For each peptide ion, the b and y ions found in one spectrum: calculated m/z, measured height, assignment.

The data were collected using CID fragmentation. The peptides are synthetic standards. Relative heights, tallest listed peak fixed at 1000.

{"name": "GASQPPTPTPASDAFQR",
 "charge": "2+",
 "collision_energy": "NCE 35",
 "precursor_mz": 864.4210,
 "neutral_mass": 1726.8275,
 "peak_list": {"521.283": [20, "y4"], "639.310": [30, "b7"], "692.846": [1000, "y13++"], "723.342": [10, "y6"], "756.876": [30, "y14++"], "800.392": [60, "y15++"], "835.910": [30, "y16++"], "837.410": [30, "b9"], "891.432": [60, "y8"], "1089.532": [110, "y10"], "1287.633": [50, "y12"], "1384.686": [110, "y13"]}}

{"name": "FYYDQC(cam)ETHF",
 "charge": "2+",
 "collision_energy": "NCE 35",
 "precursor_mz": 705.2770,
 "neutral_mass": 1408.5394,
 "peak_list": {"303.145": [70, "y2"], "311.139": [410, "b2"], "404.193": [70, "y3"], "411.166": [20, "y6++"], "468.679": [20, "y7++"], "474.202": [150, "b3"], "533.235": [110, "y4"], "550.211": [390, "y8++"], "589.229": [190, "b4"], "622.737": [270, "b9++"], "631.743": [200, "y9++"], "693.266": [300, "y5"], "717.288": [50, "b5"], "821.325": [180, "y6"], "877.319": [50, "b6"], "936.352": [550, "y7"], "1006.361": [60, "b7"], "1099.415": [1000, "y8"], "1107.409": [30, "b8"], "1262.478": [20, "y9"]}}

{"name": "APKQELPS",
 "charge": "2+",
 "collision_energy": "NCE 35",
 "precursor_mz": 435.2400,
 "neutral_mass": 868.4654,
 "peak_list": {"169.097": [20, "b2"], "203.103": [790, "y2"], "316.187": [60, "y3"], "334.192": [30, "b6++"], "382.719": [250, "b7++"], "399.721": [220, "y7++"], "425.251": [110, "b4"], "554.293": [40, "b5"], "667.377": [1000, "b6"], "701.383": [50, "y6"]}}

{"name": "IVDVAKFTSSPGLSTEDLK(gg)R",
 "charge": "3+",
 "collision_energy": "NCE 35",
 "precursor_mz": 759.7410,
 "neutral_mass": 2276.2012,
 "peak_list": {"313.697": [10, "b6++"], "323.188": [20, "y4++"], "328.187": [110, "b3"], "387.231": [20, "b7++"], "387.709": [20, "y5++"], "417.257": [140, "y2"], "427.255": [70, "b4"], "437.755": [90, "b8++"], "481.271": [150, "b9++"], "498.292": [130, "b5"], "524.787": [50, "b10++"], "530.341": [240, "y3"], "538.291": [50, "y8++"], "573.314": [60, "b11++"], "601.824": [100, "b12++"], "615.328": [1000, "y10++"], "626.387": [120, "b6"], "645.368": [580, "y4"], "658.366": [260, "b13++"], "701.882": [180, "b14++"], "773.456": [100, "b7"], "774.410": [390, "y5"], "826.418": [130, "y14++"], "874.503": [220, "b8"], "875.458": [560, "y6"], "890.465": [160, "y15++"], "925.984": [200, "y16++"], "930.983": [40, "b18++"], "961.535": [200, "b9"], "962.490": [800, "y7"], "975.518": [200, "y17++"], "1033.032": [520, "y18++"], "1048.567": [400, "b10"], "1052.052": [100, "b19++"], "1075.574": [90, "y8"], "1082.566": [90, "y19++"], "1132.596": [110, "y9"], "1145.620": [30, "b11"], "1202.642": [160, "b12"], "1229.648": [60, "y10"], "1315.726": [80, "b13"], "1316.680": [70, "y11"], "1402.758": [30, "b14"], "1403.713": [30, "y12"], "1632.848": [10, "b16"]}}

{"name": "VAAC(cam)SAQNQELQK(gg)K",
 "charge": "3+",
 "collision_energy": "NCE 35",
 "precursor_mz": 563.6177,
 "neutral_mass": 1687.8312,
 "peak_list": {"171.113": [70, "b2"], "242.150": [30, "b3"], "259.158": [20, "y3++"], "315.700": [20, "y4++"], "380.222": [10, "y5++"], "389.251": [30, "y2"], "402.181": [30, "b4"], "444.251": [10, "y6++"], "489.213": [20, "b5"], "501.272": [190, "y7++"], "517.309": [60, "y3"], "600.820": [70, "y9++"], "630.393": [80, "y4"], "644.336": [170, "y10++"], "688.308": [30, "b7"], "724.352": [300, "y11++"], "759.436": [1000, "y5"], "771.870": [30, "b13++"], "795.389": [370, "y13++"], "1059.452": [10, "b10"]}}

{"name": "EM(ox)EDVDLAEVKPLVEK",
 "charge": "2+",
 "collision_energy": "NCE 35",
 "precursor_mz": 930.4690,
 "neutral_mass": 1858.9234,
 "peak_list": {"276.155": [100, "y2"], "277.085": [50, "b2"], "375.224": [70, "y3"], "406.128": [30, "b3"], "471.287": [30, "y8++"], "488.308": [60, "y4"], "506.806": [30, "y9++"], "521.155": [490, "b4"], "563.348": [140, "y10++"], "585.361": [1000, "y5"], "620.223": [590, "b5"], "620.861": [220, "y11++"], "670.395": [210, "y12++"], "686.819": [30, "b12++"], "713.456": [660, "y6"], "727.909": [110, "y13++"], "735.250": [250, "b6"], "792.895": [100, "b14++"], "812.524": [410, "y7"], "848.334": [400, "b7"], "857.416": [60, "b15++"], "865.948": [190, "y15++"], "919.371": [370, "b8"], "941.567": [280, "y8"], "1012.604": [720, "y9"], "1048.414": [280, "b9"], "1125.688": [640, "y10"], "1147.482": [190, "b10"], "1240.715": [530, "y11"], "1275.577": [20, "b11"], "1339.783": [170, "y12"], "1372.630": [40, "b12"], "1454.810": [30, "y13"], "1485.714": [50, "b13"], "1584.783": [30, "b14"], "1713.825": [20, "b15"]}}

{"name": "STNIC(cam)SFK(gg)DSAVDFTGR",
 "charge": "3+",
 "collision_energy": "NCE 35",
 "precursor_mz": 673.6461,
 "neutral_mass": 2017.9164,
 "peak_list": {"232.140": [40, "y2"], "298.145": [10, "y5++"], "303.130": [90, "b3"], "333.188": [110, "y3"], "347.680": [60, "y6++"], "383.198": [20, "y7++"], "416.214": [200, "b4"], "426.714": [20, "y8++"], "480.257": [370, "y4"], "484.228": [20, "y9++"], "526.745": [60, "b8++"], "576.245": [150, "b5"], "584.259": [80, "b9++"], "595.283": [1000, "y5"], "605.297": [260, "y10++"], "627.775": [160, "b10++"], "663.277": [370, "b6"], "678.831": [20, "y11++"], "694.352": [1000, "y6"], "712.827": [100, "b12++"], "722.347": [210, "y12++"], "765.389": [200, "y7"], "770.341": [270, "b13++"], "802.362": [620, "y13++"], "810.345": [120, "b7"], "843.875": [90, "b14++"], "852.421": [120, "y8"], "858.904": [160, "y14++"], "894.399": [40, "b15++"], "915.926": [610, "y15++"], "922.910": [20, "b16++"], "966.449": [20, "y16++"], "967.448": [150, "y9"], "1052.483": [40, "b8"], "1167.510": [30, "b9"], "1325.579": [30, "b11"]}}

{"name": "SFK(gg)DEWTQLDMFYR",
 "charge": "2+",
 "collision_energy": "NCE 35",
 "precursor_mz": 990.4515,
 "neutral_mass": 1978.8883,
 "peak_list": {"338.182": [120, "y2"], "477.246": [290, "b3"], "485.251": [320, "y3"], "592.273": [140, "b4"], "616.291": [580, "y4"], "625.296": [30, "b9++"], "630.298": [10, "y9++"], "721.315": [190, "b5"], "731.318": [700, "y5"], "748.330": [20, "b11++"], "752.332": [10, "y11++"], "844.402": [550, "y6"], "873.401": [800, "y12++"], "903.396": [10, "b13++"], "907.394": [410, "b6"], "946.935": [70, "y13++"], "972.461": [1000, "y7"], "1008.442": [130, "b7"], "1073.508": [910, "y8"], "1136.501": [220, "b8"], "1249.585": [300, "b9"], "1259.588": [580, "y9"], "1364.612": [240, "b10"], "1388.630": [330, "y10"], "1495.652": [180, "b11"], "1503.657": [540, "y11"], "1642.721": [140, "b12"], "1745.795": [20, "y12"], "1805.784": [100, "b13"]}}

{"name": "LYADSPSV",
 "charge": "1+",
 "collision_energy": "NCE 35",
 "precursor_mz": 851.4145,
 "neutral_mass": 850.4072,
 "peak_list": {"277.155": [50, "b2"], "302.171": [540, "y3"], "348.192": [40, "b3"], "389.203": [260, "y4"], "463.219": [40, "b4"], "504.230": [190, "y5"], "550.251": [1000, "b5"], "575.267": [250, "y6"], "647.304": [140, "b6"], "734.336": [280, "b7"], "738.330": [60, "y7"]}}

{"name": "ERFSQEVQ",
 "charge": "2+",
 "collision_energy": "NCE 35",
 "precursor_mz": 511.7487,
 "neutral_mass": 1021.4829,
 "peak_list": {"147.076": [119, "y1"], "246.145": [153, "y2"], "286.151": [68, "b2"], "375.187": [68, "y3"], "389.180": [17, "b6++"], "433.219": [34, "b3"], "438.714": [237, "b7++"], "447.227": [34, "y7++"], "503.246": [695, "y4"], "520.251": [17, "b4"], "648.310": [119, "b5"], "737.346": [85, "y6"], "777.353": [203, "b6"], "876.421": [1000, "b7"]}}

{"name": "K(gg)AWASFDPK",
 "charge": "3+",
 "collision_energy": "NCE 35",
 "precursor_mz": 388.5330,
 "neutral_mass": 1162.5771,
 "peak_list": {"147.113": [20, "y1"], "157.595": [10, "b2++"], "244.166": [1000, "y2"], "250.634": [190, "b3++"], "253.634": [30, "y4++"], "286.153": [240, "b4++"], "297.150": [170, "y5++"], "314.182": [120, "b2"], "329.669": [260, "b5++"], "332.669": [190, "y6++"], "359.193": [80, "y3"], "403.203": [50, "b6++"], "425.708": [90, "y7++"], "460.717": [600, "b7++"], "500.262": [190, "b3"], "506.261": [250, "y4"], "509.243": [60, "b8++"], "571.299": [180, "b4"], "593.293": [380, "y5"], "658.331": [40, "b5"], "664.330": [120, "y6"]}}

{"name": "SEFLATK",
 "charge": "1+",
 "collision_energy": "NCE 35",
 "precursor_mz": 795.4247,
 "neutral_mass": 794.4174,
 "peak_list": {"248.160": [100, "y2"], "319.198": [430, "y3"], "364.150": [470, "b3"], "432.282": [340, "y4"], "477.234": [310, "b4"], "548.271": [390, "b5"], "579.350": [1000, "y5"], "649.319": [300, "b6"], "708.393": [10, "y6"]}}

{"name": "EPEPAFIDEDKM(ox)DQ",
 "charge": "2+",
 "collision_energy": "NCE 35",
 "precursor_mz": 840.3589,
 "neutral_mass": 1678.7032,
 "peak_list": {"262.103": [30, "y2"], "409.139": [50, "y3"], "537.234": [100, "y4"], "636.293": [10, "b11++"], "652.261": [160, "y5"], "662.790": [680, "y11++"], "671.304": [20, "b6"], "709.811": [10, "b12++"], "727.311": [70, "y12++"], "767.324": [210, "b13++"], "775.838": [20, "y13++"], "781.303": [190, "y6"], "784.388": [40, "b7"], "896.330": [1000, "y7"], "899.415": [20, "b8"], "1009.414": [720, "y8"], "1028.457": [20, "b9"], "1143.484": [20, "b10"], "1156.483": [400, "y9"], "1227.520": [20, "y10"], "1271.579": [20, "b11"], "1324.573": [130, "y11"], "1533.641": [10, "b13"]}}

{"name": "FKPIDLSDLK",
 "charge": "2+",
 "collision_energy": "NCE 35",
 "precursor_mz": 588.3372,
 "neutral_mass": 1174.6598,
 "peak_list": {"260.197": [70, "y2"], "276.171": [250, "b2"], "450.755": [60, "y8++"], "515.284": [20, "b9++"], "575.340": [50, "y5"], "601.334": [30, "b5"], "690.367": [20, "y6"], "803.451": [10, "y7"], "900.504": [1000, "y8"], "916.477": [110, "b8"], "1029.562": [10, "b9"]}}